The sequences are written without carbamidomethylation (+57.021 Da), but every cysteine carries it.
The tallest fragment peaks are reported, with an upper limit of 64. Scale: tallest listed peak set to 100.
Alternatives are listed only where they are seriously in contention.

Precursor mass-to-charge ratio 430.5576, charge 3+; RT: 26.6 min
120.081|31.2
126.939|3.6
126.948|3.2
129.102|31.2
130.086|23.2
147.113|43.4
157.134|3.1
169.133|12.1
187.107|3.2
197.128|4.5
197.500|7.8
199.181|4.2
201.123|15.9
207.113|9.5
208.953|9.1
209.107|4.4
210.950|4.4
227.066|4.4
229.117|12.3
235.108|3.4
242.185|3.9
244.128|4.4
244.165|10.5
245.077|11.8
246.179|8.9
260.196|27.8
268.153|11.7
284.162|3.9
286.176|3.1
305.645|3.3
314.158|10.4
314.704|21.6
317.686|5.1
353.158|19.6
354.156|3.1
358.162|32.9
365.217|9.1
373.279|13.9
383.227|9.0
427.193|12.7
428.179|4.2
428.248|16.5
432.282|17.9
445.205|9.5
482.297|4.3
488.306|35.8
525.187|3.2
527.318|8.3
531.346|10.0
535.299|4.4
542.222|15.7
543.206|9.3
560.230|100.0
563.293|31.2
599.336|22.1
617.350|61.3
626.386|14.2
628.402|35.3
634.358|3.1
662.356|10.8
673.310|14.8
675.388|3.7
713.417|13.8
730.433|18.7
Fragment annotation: 147.113 y1 +K, 260.196 y2 +I, 373.279 y3 +I, 488.306 y4 +D, 617.350 y5 +E, 730.433 y6 +I, 244.128 b2 +KD, 445.205 b4 +NS, 560.230 b5 +D, 673.310 b6 +I, 129.102 y1-H2O, 130.086 y1-NH3, 242.185 y2-H2O, 599.336 y5-H2O, 427.193 b4-H2O, 428.179 b4-NH3, 542.222 b5-H2O, 543.206 b5-NH3, 201.123 int. DI-CO, 227.066 int. ED-H2O, 229.117 int. DI, 245.077 int. ED, 358.162 int. DIE
Peptide matches:
- KDNSDIEDIIK | 0.99
PTMs: none
Elemental formula: C54H92N14O22
Monoisotopic mass: 1288.6511 Da
Precursor mass error: -0.1 ppm
Matched intensity: 57%
Bond coverage: 8 of 10
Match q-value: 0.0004
Neutral mass: 1288.651 Da
Residues the ladder does not order: K1-D2, N3-S4
Probably co-isolated: TNHPLVPVSVVK (3+), giving 246.179 y2, 353.158 b3, 432.282 y4, 531.346 y5, 563.293 b5, 628.402 y6, 662.356 b6

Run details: Digestion of the proteins employed trypsin. Fragment ions were generated by HCD.